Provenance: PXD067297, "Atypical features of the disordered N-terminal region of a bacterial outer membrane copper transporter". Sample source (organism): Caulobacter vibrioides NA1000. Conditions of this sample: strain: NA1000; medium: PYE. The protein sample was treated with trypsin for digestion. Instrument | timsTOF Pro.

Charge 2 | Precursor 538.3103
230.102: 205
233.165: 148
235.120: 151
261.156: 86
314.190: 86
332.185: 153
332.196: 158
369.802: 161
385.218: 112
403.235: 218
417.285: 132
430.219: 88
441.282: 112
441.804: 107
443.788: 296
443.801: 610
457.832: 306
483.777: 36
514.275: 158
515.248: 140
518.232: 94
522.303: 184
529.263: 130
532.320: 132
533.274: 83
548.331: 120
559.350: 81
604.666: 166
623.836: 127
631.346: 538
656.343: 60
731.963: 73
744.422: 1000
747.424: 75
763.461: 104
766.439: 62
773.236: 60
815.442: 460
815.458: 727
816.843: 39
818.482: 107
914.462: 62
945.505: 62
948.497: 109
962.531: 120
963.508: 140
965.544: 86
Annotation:
ion	m/z
a2	233.165
b2	261.156
b3-H2O	314.190
b3	332.196
y3-H2O	385.218
y3	403.235
y4-NH3	515.248
y5	631.346
y6	744.422
y7	815.458
y8-NH3	945.505
y8	962.531
Match: LFALVEDLR (prob. 0.99)
Calculated mass: 1074.6073 Da
Mass error: -1.2 ppm
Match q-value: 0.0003
Protein match: UDP-N-acetylglucosamine 4,6-dehydratase/UDP-D-quinovosamine 4-dehydrogenase (CCNA_03316, A0A0H3CEK5)
Observed mass: 1074.606 Da
Order taken from the database: V5-E6, D7-R9